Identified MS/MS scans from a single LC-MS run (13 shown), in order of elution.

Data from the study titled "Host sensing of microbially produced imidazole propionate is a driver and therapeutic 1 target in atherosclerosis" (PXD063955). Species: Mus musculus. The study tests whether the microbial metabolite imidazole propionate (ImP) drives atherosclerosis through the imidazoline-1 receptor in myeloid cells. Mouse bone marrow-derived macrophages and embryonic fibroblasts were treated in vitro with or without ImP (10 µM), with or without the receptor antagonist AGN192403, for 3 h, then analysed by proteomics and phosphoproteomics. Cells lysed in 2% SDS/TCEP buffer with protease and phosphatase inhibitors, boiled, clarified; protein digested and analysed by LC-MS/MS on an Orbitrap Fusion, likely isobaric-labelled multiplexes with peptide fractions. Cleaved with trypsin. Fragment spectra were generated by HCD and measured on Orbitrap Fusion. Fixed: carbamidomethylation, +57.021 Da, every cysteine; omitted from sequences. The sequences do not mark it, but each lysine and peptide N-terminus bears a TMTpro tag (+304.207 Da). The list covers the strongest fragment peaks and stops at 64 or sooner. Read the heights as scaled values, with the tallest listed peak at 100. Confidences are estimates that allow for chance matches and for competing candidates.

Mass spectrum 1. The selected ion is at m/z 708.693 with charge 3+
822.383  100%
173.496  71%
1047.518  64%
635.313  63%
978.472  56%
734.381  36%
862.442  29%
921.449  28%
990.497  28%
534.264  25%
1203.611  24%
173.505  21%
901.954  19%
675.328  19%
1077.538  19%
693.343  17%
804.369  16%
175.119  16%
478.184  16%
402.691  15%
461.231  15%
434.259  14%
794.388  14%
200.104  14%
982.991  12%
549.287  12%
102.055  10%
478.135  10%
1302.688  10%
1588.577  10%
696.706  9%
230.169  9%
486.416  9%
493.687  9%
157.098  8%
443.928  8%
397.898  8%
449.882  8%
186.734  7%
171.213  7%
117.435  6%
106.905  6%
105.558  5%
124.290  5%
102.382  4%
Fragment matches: y1 (175.119), y5 (534.264), y6 (635.313), y7 (734.381), y8 (862.442), y10 (990.497), y11 (1047.518), y13 (1203.611), y14 (1302.688), b1 (434.259), b2 (549.287), b4 (693.343), b5 (822.383), b6 (921.449), b7 (978.472), b8 (1077.538), b4-H2O (675.328), b5-H2O (804.369), a5 (794.388), int(VG) (157.098), int(AQ) (200.104), Imm-E (102.055)
Sequence: EDGSEVGVGGAQVTGSNTR - strong, 90%
Explained intensity: 68%

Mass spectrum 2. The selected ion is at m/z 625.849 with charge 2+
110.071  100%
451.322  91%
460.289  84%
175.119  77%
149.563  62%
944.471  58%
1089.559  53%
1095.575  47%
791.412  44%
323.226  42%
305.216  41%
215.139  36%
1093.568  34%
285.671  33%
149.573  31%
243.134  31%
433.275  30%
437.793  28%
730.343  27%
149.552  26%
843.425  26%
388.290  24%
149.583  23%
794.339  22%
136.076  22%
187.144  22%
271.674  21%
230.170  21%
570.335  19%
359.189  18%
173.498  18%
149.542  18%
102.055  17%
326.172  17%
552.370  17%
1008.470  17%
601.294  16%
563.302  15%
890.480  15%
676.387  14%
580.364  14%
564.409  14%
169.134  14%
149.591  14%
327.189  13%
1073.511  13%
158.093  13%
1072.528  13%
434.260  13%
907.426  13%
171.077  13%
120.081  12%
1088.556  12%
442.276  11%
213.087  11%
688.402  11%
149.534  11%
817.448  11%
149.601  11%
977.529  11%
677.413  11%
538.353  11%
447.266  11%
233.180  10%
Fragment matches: y1 (175.119), y4 (460.289), y6 (688.402), y7 (817.448), b1 (434.260), b2 (563.302), b3 (676.387), b4 (791.412), b5 (890.480), b6 (977.529), y1-NH3 (158.093), y4-H2O (442.276), Imm-E (102.055), cleaved tag (305.216)
Sequence: EELDVSVR - very strong, 99%
Explained intensity: 23%
Protein's organism: Mus musculus

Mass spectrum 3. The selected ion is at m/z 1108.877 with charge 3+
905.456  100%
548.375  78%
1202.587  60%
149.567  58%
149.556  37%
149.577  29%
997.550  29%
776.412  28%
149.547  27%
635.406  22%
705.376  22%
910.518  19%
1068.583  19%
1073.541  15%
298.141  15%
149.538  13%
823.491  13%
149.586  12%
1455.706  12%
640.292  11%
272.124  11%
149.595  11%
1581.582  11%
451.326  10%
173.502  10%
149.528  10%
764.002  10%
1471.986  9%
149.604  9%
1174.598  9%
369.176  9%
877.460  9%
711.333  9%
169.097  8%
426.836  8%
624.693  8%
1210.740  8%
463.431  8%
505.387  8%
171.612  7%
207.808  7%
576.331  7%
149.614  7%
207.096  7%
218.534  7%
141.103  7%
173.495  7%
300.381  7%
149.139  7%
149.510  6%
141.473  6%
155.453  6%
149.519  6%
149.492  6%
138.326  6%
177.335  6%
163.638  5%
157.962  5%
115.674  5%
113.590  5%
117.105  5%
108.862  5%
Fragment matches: y2 (548.375), y3 (635.406), y5 (823.491), y6 (910.518), y7 (997.550), y8 (1068.583), b3 (576.331), b4 (705.376), b5 (776.412), b6 (905.456), b8 (1073.541), b9 (1202.587), b12-H2O (1455.706), a6 (877.460), a9 (1174.598), int(PA-CO) (141.103), int(PA) (169.097), int(AAE) (272.124), int(AEP) (298.141), int(AEPA) (369.176)
Sequence: EAAEAEPAEPSSPAAEAEGASASSTSSPK - strong, 90%
Explained intensity: 52%
Protein's organism: Mus musculus

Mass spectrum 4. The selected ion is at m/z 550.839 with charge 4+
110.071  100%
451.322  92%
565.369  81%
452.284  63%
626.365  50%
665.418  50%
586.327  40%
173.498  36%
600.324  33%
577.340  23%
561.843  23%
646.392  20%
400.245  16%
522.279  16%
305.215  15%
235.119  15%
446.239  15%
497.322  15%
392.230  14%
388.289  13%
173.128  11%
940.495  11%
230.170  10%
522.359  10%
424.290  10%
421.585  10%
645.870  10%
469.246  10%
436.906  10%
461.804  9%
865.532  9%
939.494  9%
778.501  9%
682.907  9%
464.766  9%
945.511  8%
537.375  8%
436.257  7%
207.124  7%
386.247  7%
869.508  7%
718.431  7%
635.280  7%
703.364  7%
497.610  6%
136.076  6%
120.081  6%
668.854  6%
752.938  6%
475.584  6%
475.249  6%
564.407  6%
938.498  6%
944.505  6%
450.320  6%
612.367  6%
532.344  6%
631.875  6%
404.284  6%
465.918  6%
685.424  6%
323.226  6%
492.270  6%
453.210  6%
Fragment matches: y1 (451.322), y2 (564.407), b3++ (461.804), b4++ (497.322), b5++ (561.843), b6++ (626.365), b7++ (682.907), b8++ (718.431), b9-H2O++ (752.938), cleaved tag (305.215)
Sequence: KANAEELASNLK - strong, 90%
Explained intensity: 22%
Protein's organism: Mus musculus

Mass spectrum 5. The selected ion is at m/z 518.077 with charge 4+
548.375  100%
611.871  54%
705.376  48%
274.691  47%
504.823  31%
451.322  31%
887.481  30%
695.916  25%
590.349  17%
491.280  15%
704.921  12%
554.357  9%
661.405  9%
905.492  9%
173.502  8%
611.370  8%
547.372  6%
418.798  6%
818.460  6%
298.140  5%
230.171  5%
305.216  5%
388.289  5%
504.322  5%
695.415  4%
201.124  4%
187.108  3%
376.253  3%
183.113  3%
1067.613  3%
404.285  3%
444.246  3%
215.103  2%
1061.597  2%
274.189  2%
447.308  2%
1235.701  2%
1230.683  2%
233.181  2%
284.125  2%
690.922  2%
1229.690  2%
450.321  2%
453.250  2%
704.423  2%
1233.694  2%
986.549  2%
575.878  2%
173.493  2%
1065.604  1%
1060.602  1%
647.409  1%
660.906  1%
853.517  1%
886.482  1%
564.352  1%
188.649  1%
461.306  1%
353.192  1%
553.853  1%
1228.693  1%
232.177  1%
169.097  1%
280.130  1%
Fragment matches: y1 (451.322), y2 (548.375), y2++ (274.691), b1 (404.285), b2++ (418.798), b3++ (447.308), b4++ (504.823), b5++ (554.357), b6++ (611.871), b7++ (661.405), b8++ (704.921), b8-H2O++ (695.916), int(VS-H2O) (169.097), int(SL-H2O) (183.113), int(VS) (187.108), int(SL) (201.124), int(DV) (215.103), cleaved tag (305.216)
Sequence: VKGDVDVSLPK - strong, 95%; alternatively VKGDVDVTVPK - very weak, 5%
Explained intensity: 61%
Protein's organism: Mus musculus
Probably co-isolated: ADVDISVPK (3+, m/z 517.98): b2 (491.280), b3 (590.349), b4 (705.376), b5 (818.460), b6 (905.492)

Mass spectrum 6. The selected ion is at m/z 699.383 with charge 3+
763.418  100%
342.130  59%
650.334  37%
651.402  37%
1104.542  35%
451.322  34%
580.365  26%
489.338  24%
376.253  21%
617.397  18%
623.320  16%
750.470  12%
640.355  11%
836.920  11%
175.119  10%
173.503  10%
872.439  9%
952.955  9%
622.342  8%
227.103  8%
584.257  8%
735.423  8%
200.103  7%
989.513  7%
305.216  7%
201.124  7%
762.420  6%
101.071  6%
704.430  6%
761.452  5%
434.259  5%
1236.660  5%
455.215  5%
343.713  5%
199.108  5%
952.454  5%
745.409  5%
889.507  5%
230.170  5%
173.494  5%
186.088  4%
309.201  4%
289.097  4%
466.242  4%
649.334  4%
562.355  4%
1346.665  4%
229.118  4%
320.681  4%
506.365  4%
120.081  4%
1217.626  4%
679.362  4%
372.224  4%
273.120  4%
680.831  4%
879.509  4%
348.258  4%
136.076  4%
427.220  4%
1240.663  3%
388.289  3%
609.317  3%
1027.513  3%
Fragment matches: y1 (451.322), y2 (580.365), y3 (651.402), y4 (750.470), y5 (879.509), y8 (1236.660), b1 (434.259), b3 (650.334), b4 (763.418), b6 (989.513), b7 (1104.542), b8 (1217.626), b9 (1346.665), y2-H2O (562.355), b4-H2O (745.409), a3 (622.342), a4 (735.423), int(PE-CO) (199.108), int(DL-CO) (201.124), int(PE) (227.103), int(DL) (229.118), int(PED) (342.130), int(SELP) (427.220), int(LPED) (455.215), int(PEDLE) (584.257), cleaved tag (305.216)
Sequence: ESELPEDLEVAEK - very strong, 99%
Explained intensity: 63%
Protein's organism: Mus musculus
Probably co-isolated: ALQSGQCAGAALDVFTEEPPRDR (4+, m/z 698.85): y1 (175.119), b2 (489.338), b3 (617.397), y5 (640.355), b4 (704.430), b5 (761.452), b6 (889.507)

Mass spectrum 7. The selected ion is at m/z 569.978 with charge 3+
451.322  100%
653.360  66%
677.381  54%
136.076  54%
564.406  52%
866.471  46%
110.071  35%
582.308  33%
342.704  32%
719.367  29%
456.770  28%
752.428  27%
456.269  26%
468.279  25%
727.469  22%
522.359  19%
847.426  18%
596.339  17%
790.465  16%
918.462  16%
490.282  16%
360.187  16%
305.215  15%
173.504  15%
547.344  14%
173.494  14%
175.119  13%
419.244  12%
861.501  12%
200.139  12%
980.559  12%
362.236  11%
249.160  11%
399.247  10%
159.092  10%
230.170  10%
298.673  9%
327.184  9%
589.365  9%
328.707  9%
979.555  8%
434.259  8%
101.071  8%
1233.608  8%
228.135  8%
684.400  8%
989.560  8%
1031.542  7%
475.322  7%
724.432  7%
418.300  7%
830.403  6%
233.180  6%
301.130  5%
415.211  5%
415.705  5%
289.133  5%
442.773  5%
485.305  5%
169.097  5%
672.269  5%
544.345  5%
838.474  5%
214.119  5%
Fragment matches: y1 (175.119), y3 (419.244), y4 (582.308), y5 (719.367), y5++ (360.187), y6 (847.426), y7 (918.462), y8 (1031.542), y10 (1233.608), b1 (362.236), b2 (475.322), b4 (677.381), b5 (790.465), b6 (861.501), b7 (989.560), y2-NH3 (289.133), y6-NH3 (830.403), y6-NH3++ (415.705), b3-H2O (544.345), Imm-Q (101.071), Imm-H (110.071), Imm-Y (136.076), cleaved tag (305.215)
Sequence: GISDLAQHYLMR - very strong, 99%
Explained intensity: 36%
Protein's organism: Mus musculus
Probably co-isolated: YQGVNLYIK (3+, m/z 569.34): y1 (451.322), y2 (564.406), b2 (596.339), b3 (653.360), y3 (727.469), b4 (752.428), b5 (866.471), b6 (979.555)

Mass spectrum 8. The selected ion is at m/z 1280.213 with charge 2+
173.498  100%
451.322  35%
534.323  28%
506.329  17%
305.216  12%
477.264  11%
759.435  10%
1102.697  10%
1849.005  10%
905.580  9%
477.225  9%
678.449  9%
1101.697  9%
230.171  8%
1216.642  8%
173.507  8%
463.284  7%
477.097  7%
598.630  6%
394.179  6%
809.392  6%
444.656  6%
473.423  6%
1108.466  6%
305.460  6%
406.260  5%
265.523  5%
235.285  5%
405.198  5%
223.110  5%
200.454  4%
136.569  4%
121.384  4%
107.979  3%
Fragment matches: y1 (451.322), y3 (678.449), y5 (905.580), y7 (1101.697), b1 (406.260), b2 (463.284), b3 (534.323), b5 (759.435), a3 (506.329), cleaved tag (305.216), y7 M+1 (1102.697)
Sequence: TGAPQYGSYGTAPVNLNIK - strong, 90%
Explained intensity: 39%
Protein's organism: Mus musculus

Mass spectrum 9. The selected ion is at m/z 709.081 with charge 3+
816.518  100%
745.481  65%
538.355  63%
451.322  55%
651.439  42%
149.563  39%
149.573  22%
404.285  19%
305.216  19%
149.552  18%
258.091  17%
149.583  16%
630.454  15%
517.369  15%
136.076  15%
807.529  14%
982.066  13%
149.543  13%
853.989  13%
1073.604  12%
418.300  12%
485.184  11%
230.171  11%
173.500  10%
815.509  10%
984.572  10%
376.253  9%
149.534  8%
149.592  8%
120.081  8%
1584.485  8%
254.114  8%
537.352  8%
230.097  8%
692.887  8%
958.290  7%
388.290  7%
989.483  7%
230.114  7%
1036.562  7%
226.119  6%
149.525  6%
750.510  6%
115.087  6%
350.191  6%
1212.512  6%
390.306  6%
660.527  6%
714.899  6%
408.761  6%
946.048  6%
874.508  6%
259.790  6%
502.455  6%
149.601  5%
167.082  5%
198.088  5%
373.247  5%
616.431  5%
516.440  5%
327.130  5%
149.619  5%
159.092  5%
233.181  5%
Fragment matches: y1 (451.322), y2 (538.355), y3 (651.439), y4 (750.510), y5 (807.529), b1 (404.285), b2 (517.369), b3 (630.454), b4 (745.481), b5 (816.518), b7 (1073.604), int(PC-CO) (230.097), int(PC) (258.091), cleaved tag (305.216)
Sequence: VLLDAPCSGTGVISK - very strong, 99%
Explained intensity: 51%
Protein's organism: Mus musculus

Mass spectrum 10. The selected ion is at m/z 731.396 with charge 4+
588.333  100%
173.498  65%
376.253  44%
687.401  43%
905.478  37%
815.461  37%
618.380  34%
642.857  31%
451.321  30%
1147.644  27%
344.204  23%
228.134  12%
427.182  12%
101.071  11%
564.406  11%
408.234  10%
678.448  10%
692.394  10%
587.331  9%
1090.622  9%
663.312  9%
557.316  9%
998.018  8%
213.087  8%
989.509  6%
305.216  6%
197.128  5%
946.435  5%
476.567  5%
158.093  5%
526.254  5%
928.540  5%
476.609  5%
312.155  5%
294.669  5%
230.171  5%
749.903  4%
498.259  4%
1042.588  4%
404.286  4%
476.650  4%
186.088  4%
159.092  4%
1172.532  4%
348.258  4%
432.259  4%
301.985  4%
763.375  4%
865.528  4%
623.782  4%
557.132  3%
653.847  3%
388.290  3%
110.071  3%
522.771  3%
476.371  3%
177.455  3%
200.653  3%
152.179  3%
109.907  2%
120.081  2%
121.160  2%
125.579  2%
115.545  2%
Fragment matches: y1 (451.321), y2 (564.406), y3 (678.448), y6 (1090.622), y7 (1147.644), y8++ (642.857), y9++ (692.394), y10++ (749.903), y13++ (905.478), y15++ (998.018), b1 (376.253), b3 (588.333), b4 (687.401), b5 (815.461), b6 (928.540), b7 (1042.588), y15-NH3++ (989.509), a1 (348.258), int(NA-CO) (158.093), int(NA) (186.088), int(PD) (213.087), int(VQ) (228.134), int(PDV) (312.155), int(PDVD) (427.182), int(PDVDV) (526.254), int(PDVDVH) (663.312), Imm-Q (101.071), Imm-H (110.071), Imm-W (159.092), cleaved tag (305.216)
Sequence: APDVQLNAPDVDVHGPEWNLK - very strong, 99%
Explained intensity: 67%
Protein's organism: Mus musculus

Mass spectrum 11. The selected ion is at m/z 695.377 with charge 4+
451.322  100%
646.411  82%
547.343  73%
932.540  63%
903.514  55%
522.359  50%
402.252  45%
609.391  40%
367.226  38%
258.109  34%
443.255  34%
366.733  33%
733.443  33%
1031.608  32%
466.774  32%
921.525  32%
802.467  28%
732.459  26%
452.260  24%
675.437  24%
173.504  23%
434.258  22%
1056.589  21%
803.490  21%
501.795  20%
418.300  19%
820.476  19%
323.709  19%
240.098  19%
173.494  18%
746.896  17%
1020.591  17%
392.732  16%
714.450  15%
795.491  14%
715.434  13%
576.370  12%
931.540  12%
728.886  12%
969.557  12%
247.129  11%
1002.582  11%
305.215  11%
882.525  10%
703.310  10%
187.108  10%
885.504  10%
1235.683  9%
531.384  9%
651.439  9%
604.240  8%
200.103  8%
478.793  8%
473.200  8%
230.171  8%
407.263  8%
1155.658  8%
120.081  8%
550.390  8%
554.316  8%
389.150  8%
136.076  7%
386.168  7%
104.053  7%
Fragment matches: y1 (451.322), y2 (522.359), y3 (609.391), y5 (795.491), y6 (882.525), y7 (969.557), y8 (1056.589), y9 (1155.658), b1 (434.258), b2 (547.343), b3 (646.411), b4 (733.443), b5 (820.476), b6 (921.525), b7 (1020.591), b10 (1235.683), b4-H2O (715.434), b5-H2O (802.467), b6-H2O (903.514), b7-H2O (1002.582), int(VS) (187.108), int(AQ) (200.103), int(QE-H2O) (240.098), int(QE) (258.109), int(GAQE) (386.168), int(QEM) (389.150), Imm-M (104.053), cleaved tag (305.215)
Sequence: ELVSSTVSGAQEMVSSSVSSAK - very strong, 99%
Explained intensity: 53%
Protein's organism: Mus musculus

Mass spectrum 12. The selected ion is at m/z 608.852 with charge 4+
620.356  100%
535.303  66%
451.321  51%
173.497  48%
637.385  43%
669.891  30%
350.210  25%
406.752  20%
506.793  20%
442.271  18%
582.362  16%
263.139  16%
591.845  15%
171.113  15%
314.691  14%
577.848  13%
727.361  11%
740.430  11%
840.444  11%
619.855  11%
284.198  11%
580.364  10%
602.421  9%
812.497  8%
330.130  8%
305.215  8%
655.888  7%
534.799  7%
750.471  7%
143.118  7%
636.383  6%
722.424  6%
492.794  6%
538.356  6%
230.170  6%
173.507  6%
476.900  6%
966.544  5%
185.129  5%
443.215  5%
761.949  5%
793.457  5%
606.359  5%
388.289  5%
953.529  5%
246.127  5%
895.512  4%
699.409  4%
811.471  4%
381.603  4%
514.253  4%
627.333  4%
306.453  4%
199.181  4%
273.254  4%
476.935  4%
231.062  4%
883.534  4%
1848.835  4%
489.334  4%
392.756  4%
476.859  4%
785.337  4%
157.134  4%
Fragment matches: y1 (451.321), y2 (580.364), y3 (637.385), y4 (750.471), b3++ (314.691), b4 (699.409), b4++ (350.210), b5 (812.497), b5++ (406.752), b6 (883.534), b6++ (442.271), b7++ (506.793), b8++ (535.303), b9++ (591.845), b10++ (620.356), b11++ (669.891), b13++ (761.949), prec+++ (811.471), int(GL-CO) (143.118), int(AL-CO) (157.134), int(GL) (171.113), int(AL) (185.129), int(VIA) (284.198), cleaved tag (305.215)
Sequence: VSHALAEGLGVIACIGEK - very strong, 99%
Explained intensity: 62%
Protein's organism: Mus musculus

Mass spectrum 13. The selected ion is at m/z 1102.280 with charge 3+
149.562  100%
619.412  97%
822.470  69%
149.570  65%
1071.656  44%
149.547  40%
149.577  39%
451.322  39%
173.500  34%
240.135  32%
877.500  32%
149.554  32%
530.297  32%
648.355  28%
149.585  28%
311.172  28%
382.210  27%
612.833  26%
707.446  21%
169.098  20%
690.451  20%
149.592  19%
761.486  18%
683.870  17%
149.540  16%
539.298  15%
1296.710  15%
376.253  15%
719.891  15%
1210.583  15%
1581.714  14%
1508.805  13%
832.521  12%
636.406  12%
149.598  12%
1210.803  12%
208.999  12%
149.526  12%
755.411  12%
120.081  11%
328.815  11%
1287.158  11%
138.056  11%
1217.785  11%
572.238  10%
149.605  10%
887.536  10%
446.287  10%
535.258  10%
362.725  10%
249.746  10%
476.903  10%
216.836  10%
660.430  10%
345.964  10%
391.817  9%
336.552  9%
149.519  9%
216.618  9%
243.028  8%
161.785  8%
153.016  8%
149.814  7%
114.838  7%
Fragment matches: y1 (451.322), y3 (619.412), y4 (690.451), y5 (761.486), y6 (832.521), y9 (1071.656), b1 (376.253), b3 (636.406), b4 (707.446), b5 (822.470), b13 (1508.805), int(AAP) (240.135), int(AAAP) (311.172), int(PAAAA) (382.210), Imm-F (120.081)
Sequence: AFLADPSAFAAAAPAAAATTAAPAAAAAPAK - strong, 90%
Explained intensity: 34%
Protein's organism: Mus musculus